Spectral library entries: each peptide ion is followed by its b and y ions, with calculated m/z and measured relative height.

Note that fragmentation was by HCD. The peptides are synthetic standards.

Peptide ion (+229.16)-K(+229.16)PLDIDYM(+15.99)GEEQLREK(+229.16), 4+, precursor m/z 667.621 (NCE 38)
253.16:10 <y2^2>
294.22:330 <b1^2>
331.21:20 <y3^2>
342.74:30 <b2^2>
376.28:170 <y1>
387.76:20 <y4^2>
399.29:90 <b3^2>
451.78:140 <y5^2>
456.80:999 <b4^2>
505.32:130 <y2>
513.34:90 <b5^2>
516.31:170 <y6^2>
570.86:659 <b6^2>
580.83:20 <y7^2>
587.43:170 <b1>
609.34:170 <y8^2>
652.39:819 <b7^2>
661.42:40 <y3>
682.86:20 <y9^2>
725.90:40 <b8^2>
754.42:30 <b9^2>
764.39:60 <y10^2>
774.50:20 <y4>
818.94:20 <b10^2>
821.90:20 <y11^2>
878.44:30 <y12^2>
883.46:10 <b11^2>
902.56:10 <y5>
912.59:30 <b4>
935.96:20 <y13^2>
1031.60:10 <y6>
1041.02:20 <y15^2>
1140.70:20 <b6>
1146.60:50 <b15^2>

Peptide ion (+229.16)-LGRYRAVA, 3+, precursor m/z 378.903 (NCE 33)
189.12:192 <y2>
278.69:999 <b3^2>
343.25:423 <b1>
360.22:231 <b4^2>
396.73:500 <y7^2>
416.26:423 <y4>
438.27:77 <b5^2>
579.32:692 <y5>
719.44:115 <b4>

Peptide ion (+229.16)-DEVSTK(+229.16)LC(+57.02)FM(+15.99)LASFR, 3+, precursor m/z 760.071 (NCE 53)
175.12:829 <y1>
322.19:260 <y2>
345.20:999 <b1>
409.22:80 <y3>
474.24:969 <b2>
480.26:100 <y4>
559.83:190 <b6^2>
573.31:300 <b3>
593.34:80 <y5>
616.37:70 <b7^2>
660.34:170 <b4>
696.38:40 <b8^2>
761.39:80 <b5>

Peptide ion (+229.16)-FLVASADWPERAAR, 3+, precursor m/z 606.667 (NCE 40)
175.12:260 <y1>
237.15:90 <y4^2>
246.16:30 <y2>
317.19:80 <y3>
350.20:160 <y6^2>
377.24:260 <b1>
443.24:999 <y7^2>
473.29:30 <y4>
490.32:370 <b2>
500.75:10 <y8^2>
579.79:20 <y10^2>
589.39:290 <b3>
615.30:20 <y11^2>
660.43:200 <b4>
664.84:30 <y12^2>
699.39:70 <y6>
721.38:50 <y13^2>
747.46:110 <b5>
751.40:20 <b11^2>
818.50:40 <b6>
822.44:20 <b13^2>
885.47:90 <y7>
933.52:340 <b7>
1119.60:10 <b8>
1158.57:20 <y10>
1229.60:20 <y11>
1328.67:10 <y12>

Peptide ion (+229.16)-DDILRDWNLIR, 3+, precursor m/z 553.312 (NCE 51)
175.12:480 <y1>
288.20:60 <y2>
345.20:160 <b1>
401.29:60 <y3>
421.75:30 <b5^2>
460.22:999 <b2>
479.26:120 <b6^2>
515.33:60 <y4>
543.31:20 <y8^2>
573.31:220 <b3>
599.86:10 <y9^2>
629.32:40 <b8^2>
686.39:70 <b4>
701.41:130 <y5>
816.44:50 <y6>

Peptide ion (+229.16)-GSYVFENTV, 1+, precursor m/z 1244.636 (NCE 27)
287.19:70 <b1>
374.22:130 <b2>
537.29:450 <b3>
609.29:20 <y5>
636.36:999 <b4>
783.42:629 <b5>
912.47:839 <b6>
1026.51:519 <b7>
1127.56:450 <b8>